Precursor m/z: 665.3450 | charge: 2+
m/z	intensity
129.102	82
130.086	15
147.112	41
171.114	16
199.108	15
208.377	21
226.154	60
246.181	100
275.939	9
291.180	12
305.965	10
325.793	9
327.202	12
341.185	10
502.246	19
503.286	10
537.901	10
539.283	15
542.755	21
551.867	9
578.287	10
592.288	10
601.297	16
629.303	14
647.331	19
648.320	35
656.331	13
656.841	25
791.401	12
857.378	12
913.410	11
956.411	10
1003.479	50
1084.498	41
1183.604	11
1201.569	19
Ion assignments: 147.11 y1+ | 246.18 y2+ | 503.29 y5+ | 791.40 y7+ | 1003.48 y9+ | 502.25 y9++ | 1201.57 y11+ | 601.30 y11++ | 226.15 b2+ | 327.20 b3+ | 539.28 b5+ | 1084.50 b10+ | 542.76 b10++ | 592.29 b11++ | 129.10 y1-H2O+ | 130.09 y1-NH3+ | 656.33 precursor-H2O++ | 656.84 precursor-NH3++ | 171.11 int. PT-CO | 199.11 int. PT
Candidates:
1. KPTPDKC[+57.0215]AADVK | 0.99
Formula: C56H96N16O19S
Theoretical neutral mass: 1328.6758 Da
Error: -0.3 ppm
Matched intensity: 74%
Backbone bonds with an ion: 7 of 11
Measured neutral mass: 1328.675 Da

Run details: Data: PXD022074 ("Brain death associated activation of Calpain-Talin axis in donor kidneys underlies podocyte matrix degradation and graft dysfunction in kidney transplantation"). The sample was taken from Homo sapiens. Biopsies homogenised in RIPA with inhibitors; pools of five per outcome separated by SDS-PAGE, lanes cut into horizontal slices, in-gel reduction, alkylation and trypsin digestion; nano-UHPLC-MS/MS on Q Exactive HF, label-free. The sample: run type: fraction series; material: kidney cortex biopsy, pooled; fraction: gel slice 17. The digestion used trypsin. Spectra from Q Exactive HF.